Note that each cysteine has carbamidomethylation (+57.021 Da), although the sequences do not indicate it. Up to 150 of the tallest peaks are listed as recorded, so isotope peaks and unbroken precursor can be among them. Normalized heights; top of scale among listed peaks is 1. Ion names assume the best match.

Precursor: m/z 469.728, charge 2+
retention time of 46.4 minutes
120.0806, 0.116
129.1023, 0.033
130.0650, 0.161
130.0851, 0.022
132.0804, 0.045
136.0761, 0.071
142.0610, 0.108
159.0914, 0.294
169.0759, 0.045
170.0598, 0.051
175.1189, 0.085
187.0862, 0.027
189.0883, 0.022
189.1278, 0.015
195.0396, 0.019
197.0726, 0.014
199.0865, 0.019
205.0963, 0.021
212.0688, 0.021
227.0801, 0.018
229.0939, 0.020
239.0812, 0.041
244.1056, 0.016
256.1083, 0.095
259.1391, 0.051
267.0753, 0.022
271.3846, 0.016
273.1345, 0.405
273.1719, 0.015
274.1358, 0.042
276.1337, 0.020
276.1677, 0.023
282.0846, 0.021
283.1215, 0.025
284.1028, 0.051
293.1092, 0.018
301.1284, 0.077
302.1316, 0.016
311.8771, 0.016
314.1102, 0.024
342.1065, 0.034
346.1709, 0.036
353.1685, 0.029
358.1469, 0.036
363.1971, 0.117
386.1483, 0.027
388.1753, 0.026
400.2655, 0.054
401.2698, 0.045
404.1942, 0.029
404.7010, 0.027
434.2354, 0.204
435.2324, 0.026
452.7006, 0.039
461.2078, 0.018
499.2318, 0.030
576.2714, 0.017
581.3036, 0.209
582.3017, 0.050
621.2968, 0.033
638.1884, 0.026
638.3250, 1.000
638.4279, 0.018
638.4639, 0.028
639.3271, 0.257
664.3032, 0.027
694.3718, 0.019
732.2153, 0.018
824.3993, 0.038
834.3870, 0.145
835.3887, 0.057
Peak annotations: 175.1189 [y1]; 276.1677 [y2]; 363.1971 [y3]; 434.2354 [y4]; 581.3036 [y5]; 638.3250 [y6]; 824.3993 [y7]; 301.1284 [b2]; 358.1469 [b3]; 259.1391 [y2-NH3]; 346.1709 [y3-NH3]; 621.2968 [y6-NH3]; 404.1942 [y7-NH3^2]; 283.1215 [b2-H2O]; 284.1028 [b2-NH3]; 273.1345 [a2]; 461.2078 [p-NH3^2]; 189.0883 [internal ST]; 205.0963 [internal GF]; 244.1056 [internal WG]; 276.1337 [internal GFA]; 120.0806 [immonium F]; 159.0914 [immonium W]; 274.1358 [a2 isotope]; 302.1316 [b2 isotope]; 582.3017 [y5 isotope]; 639.3271 [y6 isotope]
Putative peptide: NWGFASTR
Estimated probability: 99%
Next best: none found
Modified residues: none
Chemical formula: C42H59N13O12
Explained intensity: 67%
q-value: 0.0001
Precursor neutral mass: 937.441 Da
Residues the ladder does not order: none

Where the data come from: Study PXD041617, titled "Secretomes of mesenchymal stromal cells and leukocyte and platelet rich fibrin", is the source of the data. This sample is of Homo sapiens origin. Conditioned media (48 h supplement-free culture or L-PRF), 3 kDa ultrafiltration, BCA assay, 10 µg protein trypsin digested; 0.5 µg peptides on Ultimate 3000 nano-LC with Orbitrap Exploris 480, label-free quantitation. Conditions of this sample: material: L-PRF conditioned medium; extract: conditioned medium, 3 kDa ultrafiltration. The protein sample was treated with trypsin for digestion. Fragmentation method: HCD.